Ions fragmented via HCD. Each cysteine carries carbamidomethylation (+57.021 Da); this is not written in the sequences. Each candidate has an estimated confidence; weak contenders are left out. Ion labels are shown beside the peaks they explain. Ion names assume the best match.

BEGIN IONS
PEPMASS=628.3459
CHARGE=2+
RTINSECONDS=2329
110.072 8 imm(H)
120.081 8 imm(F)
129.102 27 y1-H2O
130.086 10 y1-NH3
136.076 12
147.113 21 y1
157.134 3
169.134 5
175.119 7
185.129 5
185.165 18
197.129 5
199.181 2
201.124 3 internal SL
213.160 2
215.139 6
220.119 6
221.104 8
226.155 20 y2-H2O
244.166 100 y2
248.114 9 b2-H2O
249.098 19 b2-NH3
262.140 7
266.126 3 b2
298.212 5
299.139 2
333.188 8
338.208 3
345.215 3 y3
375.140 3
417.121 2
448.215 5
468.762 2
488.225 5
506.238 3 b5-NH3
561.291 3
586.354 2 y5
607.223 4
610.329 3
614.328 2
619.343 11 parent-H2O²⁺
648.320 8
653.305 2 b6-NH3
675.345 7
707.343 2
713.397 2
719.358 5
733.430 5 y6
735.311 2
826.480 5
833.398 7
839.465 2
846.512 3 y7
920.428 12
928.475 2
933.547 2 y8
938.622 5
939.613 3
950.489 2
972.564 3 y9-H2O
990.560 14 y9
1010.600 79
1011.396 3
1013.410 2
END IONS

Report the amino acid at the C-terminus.
Lysine, K.

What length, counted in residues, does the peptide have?
11 amino acid residues.

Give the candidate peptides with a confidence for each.
QHGSLFLQTPK (near certain)

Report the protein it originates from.
L-lactate dehydrogenase B chain (LDHB, P07195), residues 67 to 77.